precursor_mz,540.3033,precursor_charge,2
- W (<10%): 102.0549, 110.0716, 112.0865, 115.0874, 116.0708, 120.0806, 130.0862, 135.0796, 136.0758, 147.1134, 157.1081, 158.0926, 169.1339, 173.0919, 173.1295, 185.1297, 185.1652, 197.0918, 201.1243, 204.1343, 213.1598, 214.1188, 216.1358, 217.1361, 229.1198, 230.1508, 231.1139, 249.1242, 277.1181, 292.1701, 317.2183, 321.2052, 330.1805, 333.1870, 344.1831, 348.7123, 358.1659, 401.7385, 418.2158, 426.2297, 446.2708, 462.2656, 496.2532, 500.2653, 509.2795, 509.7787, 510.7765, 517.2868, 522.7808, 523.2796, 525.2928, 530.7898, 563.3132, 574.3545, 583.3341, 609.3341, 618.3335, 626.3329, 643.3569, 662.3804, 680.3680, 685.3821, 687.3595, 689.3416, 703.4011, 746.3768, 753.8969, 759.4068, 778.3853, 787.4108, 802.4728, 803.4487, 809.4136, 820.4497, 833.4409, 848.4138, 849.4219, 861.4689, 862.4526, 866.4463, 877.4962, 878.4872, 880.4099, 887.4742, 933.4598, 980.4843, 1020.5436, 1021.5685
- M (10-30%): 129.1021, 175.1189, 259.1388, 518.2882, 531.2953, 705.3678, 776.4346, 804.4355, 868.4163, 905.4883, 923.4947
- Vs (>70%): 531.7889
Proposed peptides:
- RFNVTSVTR	very high
Monoisotopic mass: 1078.5883 Da | Intensity explained: 53% | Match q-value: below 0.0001 | Precursor neutral mass: 1078.592 Da | Order not shown by the fragments: none
Peaks accounted for: 175.1189 y1, 462.2656 y4, 563.3132 y5, 662.3804 y6, 776.4346 y7, 923.4947 y8, 418.2158 b3, 517.2868 b4, 618.3335 b5, 705.3678 b6, 804.4355 b7, 905.4883 b8, 157.1081 y1-18, 158.0926 y1-17, 259.1388 y2-17, 759.4068 y7-17, 500.2653 b4-17, 687.3595 b6-18, 344.1831 b6-18^2, 787.4108 b7-17, 887.4742 b8-18, 531.2953 parent-18^2, 531.7889 parent-17^2, 173.1295 int. VT-28, 201.1243 int. VT, 214.1188 int. NV, 112.0865 imm. R-17, 120.0806 imm. F

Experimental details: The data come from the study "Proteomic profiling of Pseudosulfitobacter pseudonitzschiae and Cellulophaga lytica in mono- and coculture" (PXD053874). Species in the dataset: Cellulophaga lytica and Pseudosulfitobacter pseudonitzschiae. The sample: material: cells from agar colonies; medium: RMAR agar (1.2% agar). The peptides result from digestion with trypsin. The measurements used Orbitrap Exploris 480 as the mass spectrometer and HCD for fragmentation.